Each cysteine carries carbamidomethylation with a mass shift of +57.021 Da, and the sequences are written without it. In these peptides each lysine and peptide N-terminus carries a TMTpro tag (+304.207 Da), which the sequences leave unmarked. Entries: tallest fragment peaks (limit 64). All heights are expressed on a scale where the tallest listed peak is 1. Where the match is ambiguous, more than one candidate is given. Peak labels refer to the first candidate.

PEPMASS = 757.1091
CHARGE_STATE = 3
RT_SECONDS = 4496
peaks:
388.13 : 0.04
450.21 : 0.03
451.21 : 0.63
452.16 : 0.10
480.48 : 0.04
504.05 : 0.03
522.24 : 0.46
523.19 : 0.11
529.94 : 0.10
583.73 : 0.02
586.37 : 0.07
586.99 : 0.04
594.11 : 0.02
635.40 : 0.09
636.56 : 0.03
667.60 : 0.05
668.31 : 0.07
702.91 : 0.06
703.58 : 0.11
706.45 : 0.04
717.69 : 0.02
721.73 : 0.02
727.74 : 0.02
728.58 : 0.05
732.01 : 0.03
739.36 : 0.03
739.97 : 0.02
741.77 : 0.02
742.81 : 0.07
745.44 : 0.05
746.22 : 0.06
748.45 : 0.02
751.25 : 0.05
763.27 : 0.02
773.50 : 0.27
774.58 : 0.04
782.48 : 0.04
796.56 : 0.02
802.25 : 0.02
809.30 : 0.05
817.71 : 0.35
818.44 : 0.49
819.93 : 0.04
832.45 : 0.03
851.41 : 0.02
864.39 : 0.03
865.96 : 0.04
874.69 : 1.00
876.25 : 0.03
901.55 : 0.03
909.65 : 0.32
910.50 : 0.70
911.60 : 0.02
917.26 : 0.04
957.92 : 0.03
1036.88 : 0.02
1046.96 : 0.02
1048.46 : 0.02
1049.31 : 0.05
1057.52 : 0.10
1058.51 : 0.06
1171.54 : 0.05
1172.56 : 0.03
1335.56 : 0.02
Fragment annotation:
* 874.69 = b14²⁺
* 910.50 = b15²⁺
* 451.21 = y1
* 818.44 = b13²⁺
* 522.24 = y2
* 773.50 = b12-H2O²⁺
* 523.19 = y2 M+1
* 703.58 = b10²⁺
* 452.16 = y1 M+1
* 529.94 = b7²⁺
* 635.40 = y3
* 1171.54 = b8
* 706.45 = y4
* 782.48 = b12²⁺
* 1172.56 = b8 M+1
* 864.39 = y6
* 636.56 = y3 M+1
Rank 1: GQNVQQVIYATGALAK (99%)
Intensity explained: 65%
Bonds covered: 7 of 15
From protein: Myosin-7 (MYH7, P12883)
Location: 414-429
Neutral mass: 2268.305 Da
Residues the ladder does not order: G1-V7, Y9-A10, T11-G12

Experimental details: Sample origin: Homo sapiens. For digestion, trypsin was used. Run on Orbitrap Fusion Lumos, fragmented with CID. The fragment scans are low resolution (about ±0.5 m/z).